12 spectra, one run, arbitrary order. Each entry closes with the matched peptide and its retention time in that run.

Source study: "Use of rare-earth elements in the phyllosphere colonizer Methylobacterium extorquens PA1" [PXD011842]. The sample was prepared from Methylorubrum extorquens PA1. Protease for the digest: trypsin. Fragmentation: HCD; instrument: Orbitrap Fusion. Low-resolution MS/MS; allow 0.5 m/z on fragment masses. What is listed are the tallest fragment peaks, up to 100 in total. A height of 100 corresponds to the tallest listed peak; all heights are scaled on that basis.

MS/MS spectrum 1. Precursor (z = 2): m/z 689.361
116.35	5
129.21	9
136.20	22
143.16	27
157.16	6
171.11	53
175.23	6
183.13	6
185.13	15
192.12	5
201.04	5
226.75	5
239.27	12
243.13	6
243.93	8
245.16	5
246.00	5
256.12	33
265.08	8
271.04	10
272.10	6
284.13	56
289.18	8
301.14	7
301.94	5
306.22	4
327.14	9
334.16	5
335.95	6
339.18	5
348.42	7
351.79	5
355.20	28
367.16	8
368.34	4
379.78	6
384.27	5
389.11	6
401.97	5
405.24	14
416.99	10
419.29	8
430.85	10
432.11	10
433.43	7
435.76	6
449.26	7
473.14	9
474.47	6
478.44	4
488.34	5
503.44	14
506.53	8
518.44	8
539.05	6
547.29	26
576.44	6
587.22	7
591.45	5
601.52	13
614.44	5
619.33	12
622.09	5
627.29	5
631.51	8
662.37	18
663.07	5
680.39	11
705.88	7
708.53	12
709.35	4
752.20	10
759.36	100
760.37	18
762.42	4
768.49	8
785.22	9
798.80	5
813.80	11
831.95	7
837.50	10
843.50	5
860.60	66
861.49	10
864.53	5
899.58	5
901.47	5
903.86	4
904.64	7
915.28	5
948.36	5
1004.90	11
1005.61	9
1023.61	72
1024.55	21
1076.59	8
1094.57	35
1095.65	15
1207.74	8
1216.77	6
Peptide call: VALAYTPDSVWR
Assignment confidence: 99%
Alternative assignments: none found
Fragment annotation:
- y1, 175.23
- y4, 547.29
- y5, 662.37
- y6, 759.36
- y7, 860.60
- y7^2+, 430.85
- y8, 1023.61
- y9, 1094.57
- y10, 1207.74
- b2, 171.11
- b3, 284.13
- b4, 355.20
- b5, 518.44
- b6, 619.33
- y1-H2O, 157.16
- y7-NH3, 843.50
- y8-H2O^2+, 503.44
- y9-H2O, 1076.59
- a2, 143.16
- a3, 256.12
- a4, 327.14
- parent-H2O^2+, 680.39
- imm(Y), 136.20
- y6 13C, 760.37
- y7 13C, 861.49
- y8 13C, 1024.55
- y9 13C, 1095.65
Elution time: 67.6 minutes

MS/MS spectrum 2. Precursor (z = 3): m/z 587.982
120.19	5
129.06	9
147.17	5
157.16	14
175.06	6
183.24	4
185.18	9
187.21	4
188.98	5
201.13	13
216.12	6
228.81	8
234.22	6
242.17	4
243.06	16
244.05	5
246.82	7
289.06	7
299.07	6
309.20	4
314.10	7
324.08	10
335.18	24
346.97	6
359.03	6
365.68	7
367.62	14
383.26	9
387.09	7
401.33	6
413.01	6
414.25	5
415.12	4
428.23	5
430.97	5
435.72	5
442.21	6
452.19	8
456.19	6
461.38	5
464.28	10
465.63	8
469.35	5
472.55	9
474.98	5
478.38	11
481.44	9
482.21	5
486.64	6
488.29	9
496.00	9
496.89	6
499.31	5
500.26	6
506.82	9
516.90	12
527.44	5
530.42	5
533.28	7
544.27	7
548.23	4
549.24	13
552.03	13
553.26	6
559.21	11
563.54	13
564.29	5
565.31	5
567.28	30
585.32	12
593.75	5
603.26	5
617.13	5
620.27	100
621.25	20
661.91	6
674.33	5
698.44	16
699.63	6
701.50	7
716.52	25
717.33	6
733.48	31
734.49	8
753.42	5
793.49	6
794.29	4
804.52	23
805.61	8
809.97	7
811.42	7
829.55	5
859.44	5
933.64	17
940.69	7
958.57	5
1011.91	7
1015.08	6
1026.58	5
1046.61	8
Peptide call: EVLATAMLEALGVETSK
Assignment confidence: 99%
Alternative assignments: none found
Fragment annotation:
- y1, 147.17
- y2, 234.22
- y3, 335.18
- y4, 464.28
- y6, 620.27
- y7, 733.48
- y7^2+, 367.62
- y8, 804.52
- y9, 933.64
- y10, 1046.61
- b6, 585.32
- b7, 716.52
- b8, 829.55
- b9, 958.57
- b6-H2O, 567.28
- b7-H2O, 698.44
- a2, 201.13
- y6 13C, 621.25
- b7-H2O 13C, 699.63
- b7 13C, 717.33
- y7 13C, 734.49
- y8 13C, 805.61
Elution time: 103.2 minutes

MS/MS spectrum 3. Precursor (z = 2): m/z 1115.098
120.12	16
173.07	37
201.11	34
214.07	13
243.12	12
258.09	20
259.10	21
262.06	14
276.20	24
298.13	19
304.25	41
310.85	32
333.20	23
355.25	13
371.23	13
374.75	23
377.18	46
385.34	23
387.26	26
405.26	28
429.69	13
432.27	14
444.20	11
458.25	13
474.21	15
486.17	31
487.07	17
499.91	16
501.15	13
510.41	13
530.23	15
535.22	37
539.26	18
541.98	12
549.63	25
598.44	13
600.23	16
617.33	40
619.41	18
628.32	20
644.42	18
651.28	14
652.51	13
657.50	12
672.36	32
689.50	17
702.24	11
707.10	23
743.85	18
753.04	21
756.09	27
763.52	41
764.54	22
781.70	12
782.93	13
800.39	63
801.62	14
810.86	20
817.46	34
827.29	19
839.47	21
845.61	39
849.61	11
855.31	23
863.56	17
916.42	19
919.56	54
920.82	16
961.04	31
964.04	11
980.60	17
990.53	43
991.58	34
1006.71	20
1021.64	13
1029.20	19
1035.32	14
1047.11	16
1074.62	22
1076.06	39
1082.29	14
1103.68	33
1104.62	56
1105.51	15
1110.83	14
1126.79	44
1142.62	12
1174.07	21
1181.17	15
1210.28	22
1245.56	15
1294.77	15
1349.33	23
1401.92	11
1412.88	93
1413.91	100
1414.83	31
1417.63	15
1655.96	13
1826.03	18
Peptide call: TVGFVANQPLVLAGVLDSDASR
Assignment confidence: 99%
Alternative assignments: none found
Fragment annotation:
- y3, 333.20
- y5, 535.22
- y7, 763.52
- y9, 919.56
- y10, 990.53
- y11, 1103.68
- y14, 1412.88
- y14^2+, 707.10
- y17^2+, 863.56
- b2, 201.11
- b3, 258.09
- b4, 405.26
- b7, 689.50
- b8, 817.46
- b11, 1126.79
- b4-H2O, 387.26
- b7-NH3, 672.36
- b8-NH3, 800.39
- a2, 173.07
- imm(F), 120.12
- y7 13C, 764.54
- y10 13C, 991.58
- y14 13C, 1413.91
Elution time: 96.4 minutes

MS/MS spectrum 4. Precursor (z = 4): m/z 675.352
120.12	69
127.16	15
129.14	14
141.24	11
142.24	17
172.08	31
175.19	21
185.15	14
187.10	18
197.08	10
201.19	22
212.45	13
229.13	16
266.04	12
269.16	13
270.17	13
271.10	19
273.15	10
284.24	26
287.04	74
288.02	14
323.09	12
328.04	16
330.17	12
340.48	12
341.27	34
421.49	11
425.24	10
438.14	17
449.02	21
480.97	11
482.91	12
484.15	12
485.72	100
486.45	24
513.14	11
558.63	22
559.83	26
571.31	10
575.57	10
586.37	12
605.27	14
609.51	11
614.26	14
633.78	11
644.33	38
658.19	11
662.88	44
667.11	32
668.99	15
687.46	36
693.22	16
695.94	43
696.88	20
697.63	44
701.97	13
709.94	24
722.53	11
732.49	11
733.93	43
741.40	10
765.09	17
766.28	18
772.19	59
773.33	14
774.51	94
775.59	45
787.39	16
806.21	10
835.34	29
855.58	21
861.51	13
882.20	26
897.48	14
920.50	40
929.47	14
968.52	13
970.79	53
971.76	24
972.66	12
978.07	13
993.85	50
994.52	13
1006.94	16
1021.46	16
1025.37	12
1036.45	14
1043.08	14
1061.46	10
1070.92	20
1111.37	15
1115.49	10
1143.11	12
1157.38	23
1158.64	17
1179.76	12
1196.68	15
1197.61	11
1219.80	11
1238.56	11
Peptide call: GNDVDIVFEHPGEATFPVSTLVAKR
Assignment confidence: 99%
Alternative assignments: none found
Fragment annotation:
- y1, 175.19
- y5, 586.37
- y6, 687.46
- y7, 774.51
- y9, 970.79
- y9^2+, 485.72
- y13^2+, 709.94
- y18^2+, 993.85
- y18^3+, 662.88
- y19^2+, 1043.08
- y19^3+, 695.94
- y21^2+, 1157.38
- y21^3+, 772.19
- b2, 172.08
- b3, 287.04
- b6, 614.26
- b19^2+, 1006.94
- b5-NH3, 484.15
- y16^2+ or y8-H2O, 855.58
- imm(F), 120.12
- y7 13C, 775.59
- y9 13C, 971.76
Elution time: 75.2 minutes

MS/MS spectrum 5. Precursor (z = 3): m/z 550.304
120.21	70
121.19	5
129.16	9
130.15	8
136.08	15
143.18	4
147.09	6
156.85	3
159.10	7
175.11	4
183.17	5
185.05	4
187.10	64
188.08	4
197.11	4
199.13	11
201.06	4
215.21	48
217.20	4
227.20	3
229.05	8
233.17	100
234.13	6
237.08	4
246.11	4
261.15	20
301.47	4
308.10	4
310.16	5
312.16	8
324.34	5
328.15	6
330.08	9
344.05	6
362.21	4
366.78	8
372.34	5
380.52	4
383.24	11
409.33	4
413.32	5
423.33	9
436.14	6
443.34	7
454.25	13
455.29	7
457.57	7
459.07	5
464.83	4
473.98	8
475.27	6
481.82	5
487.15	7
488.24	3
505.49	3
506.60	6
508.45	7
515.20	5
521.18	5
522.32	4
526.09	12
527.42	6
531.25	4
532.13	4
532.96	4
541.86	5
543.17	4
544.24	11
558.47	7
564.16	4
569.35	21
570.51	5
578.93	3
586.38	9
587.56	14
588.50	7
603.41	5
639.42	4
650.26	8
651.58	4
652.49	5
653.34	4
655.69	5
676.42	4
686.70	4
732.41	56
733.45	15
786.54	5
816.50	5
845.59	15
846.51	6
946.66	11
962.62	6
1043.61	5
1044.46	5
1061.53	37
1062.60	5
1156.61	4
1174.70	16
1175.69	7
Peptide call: FITLIDTLYDAHVK
Assignment confidence: 99%
Alternative assignments: none found
Fragment annotation:
- y1, 147.09
- y3, 383.24
- y4, 454.25
- y5, 569.35
- y6, 732.41
- y7, 845.59
- y7^2+, 423.33
- y8, 946.66
- y8^2+, 473.98
- y9, 1061.53
- y10, 1174.70
- b2, 261.15
- b3, 362.21
- b4, 475.27
- y1-H2O, 129.16
- a2, 233.17
- imm(F), 120.21
- imm(Y), 136.08
- y5 13C, 570.51
- y6 13C, 733.45
- y7 13C, 846.51
- y10 13C, 1175.69
Elution time: 80.6 minutes

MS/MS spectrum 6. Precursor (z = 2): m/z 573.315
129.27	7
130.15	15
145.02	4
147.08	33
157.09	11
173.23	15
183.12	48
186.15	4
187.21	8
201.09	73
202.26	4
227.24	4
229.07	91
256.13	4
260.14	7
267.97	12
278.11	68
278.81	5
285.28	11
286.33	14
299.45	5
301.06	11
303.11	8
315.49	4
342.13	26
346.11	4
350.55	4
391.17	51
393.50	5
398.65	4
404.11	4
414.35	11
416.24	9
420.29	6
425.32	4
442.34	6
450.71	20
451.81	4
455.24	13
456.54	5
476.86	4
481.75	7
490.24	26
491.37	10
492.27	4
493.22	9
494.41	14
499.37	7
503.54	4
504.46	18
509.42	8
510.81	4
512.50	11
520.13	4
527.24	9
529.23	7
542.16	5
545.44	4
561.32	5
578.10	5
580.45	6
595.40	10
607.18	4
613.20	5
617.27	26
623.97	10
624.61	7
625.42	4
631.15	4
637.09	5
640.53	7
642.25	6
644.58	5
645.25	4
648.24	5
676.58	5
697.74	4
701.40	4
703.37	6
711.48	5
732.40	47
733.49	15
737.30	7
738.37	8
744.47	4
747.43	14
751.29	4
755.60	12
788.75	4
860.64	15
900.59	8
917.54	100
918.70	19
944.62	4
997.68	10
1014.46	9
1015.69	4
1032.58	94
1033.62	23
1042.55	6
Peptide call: IDGQDLLIMK
Assignment confidence: 99%
Alternative assignments: none found
Fragment annotation:
- y1, 147.08
- y2, 278.11
- y3, 391.17
- y4, 504.46
- y5, 617.27
- y6, 732.40
- y7, 860.64
- y8, 917.54
- y9, 1032.58
- b2, 229.07
- b3, 286.33
- b4, 414.35
- b5, 529.23
- b6, 642.25
- y2-H2O, 260.14
- y9-H2O, 1014.46
- b3-H2O, 267.97
- b7-H2O, 737.30
- b7-NH3, 738.37
- a2, 201.09
- y6 13C, 733.49
- y8 13C, 918.70
- y9 13C, 1033.62
Elution time: 67.0 minutes

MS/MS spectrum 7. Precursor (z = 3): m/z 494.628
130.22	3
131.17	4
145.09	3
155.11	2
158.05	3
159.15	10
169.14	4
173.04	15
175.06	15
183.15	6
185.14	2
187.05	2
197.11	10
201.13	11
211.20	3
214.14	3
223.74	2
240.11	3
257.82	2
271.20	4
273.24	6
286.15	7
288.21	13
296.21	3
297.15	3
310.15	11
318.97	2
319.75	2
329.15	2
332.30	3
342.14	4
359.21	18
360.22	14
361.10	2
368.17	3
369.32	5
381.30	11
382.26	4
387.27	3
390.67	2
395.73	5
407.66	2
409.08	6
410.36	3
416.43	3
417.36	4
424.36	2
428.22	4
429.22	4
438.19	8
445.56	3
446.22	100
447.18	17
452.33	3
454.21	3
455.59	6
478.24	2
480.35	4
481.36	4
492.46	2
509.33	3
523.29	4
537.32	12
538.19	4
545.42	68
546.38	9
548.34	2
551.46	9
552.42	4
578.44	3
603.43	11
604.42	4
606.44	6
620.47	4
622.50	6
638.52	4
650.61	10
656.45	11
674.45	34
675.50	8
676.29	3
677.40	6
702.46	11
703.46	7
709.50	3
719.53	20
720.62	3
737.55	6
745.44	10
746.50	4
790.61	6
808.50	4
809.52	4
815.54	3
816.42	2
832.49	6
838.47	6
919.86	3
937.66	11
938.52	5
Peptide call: VPVLAGLSAEVSALR
Assignment confidence: 99%
Alternative assignments: none found
Fragment annotation:
- y1, 175.06
- y2, 288.21
- y3, 359.21
- y4, 446.22
- y5, 545.42
- y6, 674.45
- y7, 745.44
- y8, 832.49
- b2, 197.11
- b3, 296.21
- b5, 480.35
- b7, 650.61
- b8, 737.55
- b9, 808.50
- b10, 937.66
- y6-H2O, 656.45
- b8-H2O, 719.53
- a2, 169.14
- a4, 381.30
- b6 or y11^2+, 537.32
- y4 13C, 447.18
- y5 13C, 546.38
- y6 13C, 675.50
- b8-H2O 13C, 720.62
- y7 13C, 746.50
- b10 13C, 938.52
Elution time: 84.2 minutes

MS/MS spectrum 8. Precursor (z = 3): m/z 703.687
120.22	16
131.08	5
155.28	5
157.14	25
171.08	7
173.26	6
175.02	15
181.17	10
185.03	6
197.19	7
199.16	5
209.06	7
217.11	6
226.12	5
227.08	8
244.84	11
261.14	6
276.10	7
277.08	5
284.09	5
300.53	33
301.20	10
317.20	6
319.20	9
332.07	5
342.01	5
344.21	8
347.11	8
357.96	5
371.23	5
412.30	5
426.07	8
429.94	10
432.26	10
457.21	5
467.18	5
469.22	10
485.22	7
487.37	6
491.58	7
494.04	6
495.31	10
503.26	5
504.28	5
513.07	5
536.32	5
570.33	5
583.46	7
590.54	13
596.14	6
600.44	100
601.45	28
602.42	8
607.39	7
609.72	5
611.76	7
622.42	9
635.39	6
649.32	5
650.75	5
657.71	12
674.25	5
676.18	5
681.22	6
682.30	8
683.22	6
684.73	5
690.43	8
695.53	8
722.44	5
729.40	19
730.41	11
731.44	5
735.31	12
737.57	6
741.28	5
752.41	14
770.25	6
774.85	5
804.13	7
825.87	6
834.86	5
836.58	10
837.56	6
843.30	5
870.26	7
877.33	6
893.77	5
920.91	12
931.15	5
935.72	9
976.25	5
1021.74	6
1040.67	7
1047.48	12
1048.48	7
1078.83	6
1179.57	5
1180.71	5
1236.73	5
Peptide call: ALAGFFPGSTIGNFEPGEAAR
Assignment confidence: 99%
Alternative assignments: none found
Fragment annotation:
- y1, 175.02
- y3, 317.20
- y5, 503.26
- y6, 600.44
- y6^2+, 300.53
- y7, 729.40
- y10, 1047.48
- b2, 185.03
- b6, 607.39
- y5-H2O, 485.22
- y12-H2O^2+, 622.42
- a5, 432.26
- a2 or y1-H2O, 157.14
- imm(F), 120.22
- y6 13C, 601.45
- y7 13C, 730.41
- y10 13C, 1048.48
Elution time: 86.9 minutes

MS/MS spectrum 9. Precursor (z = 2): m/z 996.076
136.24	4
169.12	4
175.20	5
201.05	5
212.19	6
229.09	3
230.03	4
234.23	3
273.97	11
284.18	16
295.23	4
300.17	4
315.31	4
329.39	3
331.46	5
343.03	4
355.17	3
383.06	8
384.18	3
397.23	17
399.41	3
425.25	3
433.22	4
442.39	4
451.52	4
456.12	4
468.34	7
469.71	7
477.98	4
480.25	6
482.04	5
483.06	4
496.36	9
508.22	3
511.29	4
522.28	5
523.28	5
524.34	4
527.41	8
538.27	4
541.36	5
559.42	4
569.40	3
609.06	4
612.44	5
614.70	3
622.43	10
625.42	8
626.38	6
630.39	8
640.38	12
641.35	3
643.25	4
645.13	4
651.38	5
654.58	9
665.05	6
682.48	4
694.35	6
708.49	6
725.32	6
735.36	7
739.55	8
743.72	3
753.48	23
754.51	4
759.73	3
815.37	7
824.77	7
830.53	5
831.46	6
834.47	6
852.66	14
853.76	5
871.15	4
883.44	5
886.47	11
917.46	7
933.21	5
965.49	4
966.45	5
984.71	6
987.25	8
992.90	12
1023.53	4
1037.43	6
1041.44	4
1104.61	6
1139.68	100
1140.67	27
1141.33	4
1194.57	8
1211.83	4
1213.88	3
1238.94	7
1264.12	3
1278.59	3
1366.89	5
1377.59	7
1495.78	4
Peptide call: GLILVEGAVPGVAGGWIQVR
Assignment confidence: 99%
Alternative assignments: none found
Fragment annotation:
- y1, 175.20
- y7, 815.37
- y8, 886.47
- y11, 1139.68
- y15, 1495.78
- b3, 284.18
- b4, 397.23
- b5, 496.36
- b6, 625.42
- b7, 682.48
- b8, 753.48
- b9, 852.66
- y15-H2O^2+, 739.55
- b8-H2O, 735.36
- b9-H2O, 834.47
- a5, 468.34
- a7, 654.58
- parent-H2O^2+, 987.25
- b8 13C, 754.51
- b9 13C, 853.76
- y11 13C, 1140.67
Elution time: 98.0 minutes

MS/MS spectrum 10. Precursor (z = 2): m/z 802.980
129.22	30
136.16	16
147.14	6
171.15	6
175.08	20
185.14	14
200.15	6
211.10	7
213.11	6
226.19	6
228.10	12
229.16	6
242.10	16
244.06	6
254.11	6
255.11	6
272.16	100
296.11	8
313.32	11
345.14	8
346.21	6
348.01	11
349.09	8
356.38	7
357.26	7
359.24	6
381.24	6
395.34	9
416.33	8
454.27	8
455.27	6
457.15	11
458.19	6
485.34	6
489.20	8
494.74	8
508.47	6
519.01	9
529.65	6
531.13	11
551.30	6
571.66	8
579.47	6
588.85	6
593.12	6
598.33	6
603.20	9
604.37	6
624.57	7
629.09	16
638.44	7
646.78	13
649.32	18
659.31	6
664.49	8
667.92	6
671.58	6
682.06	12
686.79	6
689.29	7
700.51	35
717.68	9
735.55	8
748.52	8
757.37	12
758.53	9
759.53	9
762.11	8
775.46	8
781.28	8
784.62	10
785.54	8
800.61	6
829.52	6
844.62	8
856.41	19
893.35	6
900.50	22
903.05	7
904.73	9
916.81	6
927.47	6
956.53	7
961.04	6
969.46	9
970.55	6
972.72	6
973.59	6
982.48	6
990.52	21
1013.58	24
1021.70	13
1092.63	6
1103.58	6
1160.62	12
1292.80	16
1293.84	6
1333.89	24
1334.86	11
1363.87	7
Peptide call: IKAPLLIVQGANDPR
Assignment confidence: 99%
Alternative assignments: none found
Fragment annotation:
- y1, 175.08
- y2, 272.16
- y6, 629.09
- y7, 757.37
- y8, 856.41
- y9, 969.46
- y9^2+, 485.34
- y12, 1292.80
- y12^2+, 646.78
- y13, 1363.87
- b2, 242.10
- b3, 313.32
- b13, 1333.89
- y2-H2O, 254.11
- b3-NH3, 296.11
- y9 13C, 970.55
- y12 13C, 1293.84
- b13 13C, 1334.86
Elution time: 53.7 minutes

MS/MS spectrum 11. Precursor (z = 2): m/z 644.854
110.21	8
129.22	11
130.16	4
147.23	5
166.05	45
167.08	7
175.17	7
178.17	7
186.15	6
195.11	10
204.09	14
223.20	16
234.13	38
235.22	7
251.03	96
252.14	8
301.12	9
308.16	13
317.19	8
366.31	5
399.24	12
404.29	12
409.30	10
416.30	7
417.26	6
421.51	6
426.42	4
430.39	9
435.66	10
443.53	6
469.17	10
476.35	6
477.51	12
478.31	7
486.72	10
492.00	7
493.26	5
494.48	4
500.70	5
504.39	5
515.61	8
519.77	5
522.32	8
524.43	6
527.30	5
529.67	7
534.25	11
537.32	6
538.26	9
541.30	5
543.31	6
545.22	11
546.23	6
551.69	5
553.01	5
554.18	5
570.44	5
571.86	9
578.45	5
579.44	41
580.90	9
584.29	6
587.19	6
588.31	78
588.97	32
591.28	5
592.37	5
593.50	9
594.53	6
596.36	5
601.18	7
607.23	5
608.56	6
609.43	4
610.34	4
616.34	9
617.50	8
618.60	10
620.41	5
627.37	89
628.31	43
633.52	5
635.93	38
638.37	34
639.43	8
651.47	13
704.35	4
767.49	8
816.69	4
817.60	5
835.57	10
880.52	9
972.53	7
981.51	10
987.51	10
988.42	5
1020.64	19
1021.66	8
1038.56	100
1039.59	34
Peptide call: IHGTLEPHSIGK
Assignment confidence: 99%
Alternative assignments: none found
Fragment annotation:
- y1, 147.23
- y2, 204.09
- y3, 317.19
- y4, 404.29
- y5, 541.30
- y6, 638.37
- y7, 767.49
- y8, 880.52
- y9, 981.51
- y10, 1038.56
- y10^2+, 519.77
- y11^2+, 588.31
- b2, 251.03
- b3, 308.16
- b4, 409.30
- b5, 522.32
- b6, 651.47
- b9, 972.53
- b9^2+, 486.72
- b11^2+, 571.86
- y2-H2O, 186.15
- y6-H2O, 620.41
- b5-H2O, 504.39
- a2, 223.20
- parent-H2O^2+, 635.93
- imm(H), 110.21
- y6 13C, 639.43
- y10 13C, 1039.59
Elution time: 17.7 minutes

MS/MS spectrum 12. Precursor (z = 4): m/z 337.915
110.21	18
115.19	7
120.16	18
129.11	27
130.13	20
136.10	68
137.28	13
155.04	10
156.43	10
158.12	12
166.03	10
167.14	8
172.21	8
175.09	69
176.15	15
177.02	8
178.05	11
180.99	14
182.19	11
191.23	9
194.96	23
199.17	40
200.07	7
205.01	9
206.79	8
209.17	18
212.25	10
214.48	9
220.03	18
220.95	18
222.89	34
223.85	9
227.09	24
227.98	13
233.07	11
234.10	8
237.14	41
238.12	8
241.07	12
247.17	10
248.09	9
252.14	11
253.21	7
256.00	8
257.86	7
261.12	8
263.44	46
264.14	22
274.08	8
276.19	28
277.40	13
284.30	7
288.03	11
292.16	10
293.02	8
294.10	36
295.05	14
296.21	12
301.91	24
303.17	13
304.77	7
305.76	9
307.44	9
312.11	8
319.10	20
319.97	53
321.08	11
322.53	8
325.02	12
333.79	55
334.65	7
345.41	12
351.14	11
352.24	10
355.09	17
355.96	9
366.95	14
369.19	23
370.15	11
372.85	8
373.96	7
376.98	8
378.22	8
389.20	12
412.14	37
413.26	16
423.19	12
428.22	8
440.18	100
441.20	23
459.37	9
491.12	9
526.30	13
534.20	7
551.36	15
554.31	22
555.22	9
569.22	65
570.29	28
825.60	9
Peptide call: VHGPYEPEAGHR
Assignment confidence: 99%
Alternative assignments: none found
Fragment annotation:
- y1, 175.09
- y2, 312.11
- y3, 369.19
- y4, 440.18
- y5, 569.22
- y6^3+, 222.89
- b2, 237.14
- b3, 294.10
- b5, 554.31
- y3-H2O, 351.14
- y4-NH3, 423.19
- imm(Y), 136.10
- y4 13C, 441.20
- b5 13C, 555.22
- y5 13C, 570.29
Elution time: 11.0 minutes